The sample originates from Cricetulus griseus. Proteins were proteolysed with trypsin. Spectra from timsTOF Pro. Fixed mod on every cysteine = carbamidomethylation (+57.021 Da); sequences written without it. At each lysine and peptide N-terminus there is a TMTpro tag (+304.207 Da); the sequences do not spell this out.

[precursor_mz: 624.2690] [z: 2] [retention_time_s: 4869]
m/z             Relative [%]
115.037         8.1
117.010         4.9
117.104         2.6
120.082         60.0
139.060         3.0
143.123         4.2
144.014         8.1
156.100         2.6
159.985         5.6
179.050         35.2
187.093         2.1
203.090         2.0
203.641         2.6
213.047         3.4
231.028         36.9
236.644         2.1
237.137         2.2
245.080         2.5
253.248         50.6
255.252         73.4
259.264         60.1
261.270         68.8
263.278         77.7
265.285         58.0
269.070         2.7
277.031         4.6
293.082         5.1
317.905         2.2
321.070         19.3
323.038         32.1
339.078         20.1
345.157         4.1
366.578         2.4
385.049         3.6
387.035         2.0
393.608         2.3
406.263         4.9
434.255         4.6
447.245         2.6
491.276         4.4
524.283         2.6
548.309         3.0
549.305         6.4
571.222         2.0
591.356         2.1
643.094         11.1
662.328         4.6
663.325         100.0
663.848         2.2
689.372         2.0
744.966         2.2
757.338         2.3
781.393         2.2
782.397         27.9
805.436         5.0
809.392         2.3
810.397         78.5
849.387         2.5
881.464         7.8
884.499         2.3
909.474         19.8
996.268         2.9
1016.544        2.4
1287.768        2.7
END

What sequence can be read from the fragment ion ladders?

The uncharged mass of the precursor at m/z 624.2690 (2+) is 1246.523 Da.

The b-ion series, read from the N-terminus, with a start of 1.007 (one proton):
b1 434.255: +433.248 = E with the terminal +304.21
b2 491.276: +57.021 = G
b3 548.309: +57.033 = G
b4 663.325: +115.016 = D
b5 810.397: +147.072 = F
b6 909.474: +99.077 = V
Remainder from the last b ion to MH+ minus water: 320.05 = possibly C(+57.02) + C(+57.02)

Partial sequence: EGGDFV{320.05}.

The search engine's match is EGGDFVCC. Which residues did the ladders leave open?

320.05 Da is C(+57.02)C(+57.02), whose residues add up to 320.061.
Whole peptide: calculated 1246.528 Da, measured 1246.523.

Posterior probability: 0.99
Assignments: 120.08 [imm(F)]; 179.05 [y1]; 321.07 [y2-H2O]; 339.08 [y2]; 406.26 [a1]; 434.26 [b1]; 491.28 [b2]; 548.31 [b3]; 663.33 [b4]; 782.40 [a5]; 810.40 [b5]; 881.46 [a6]; 909.47 [b6]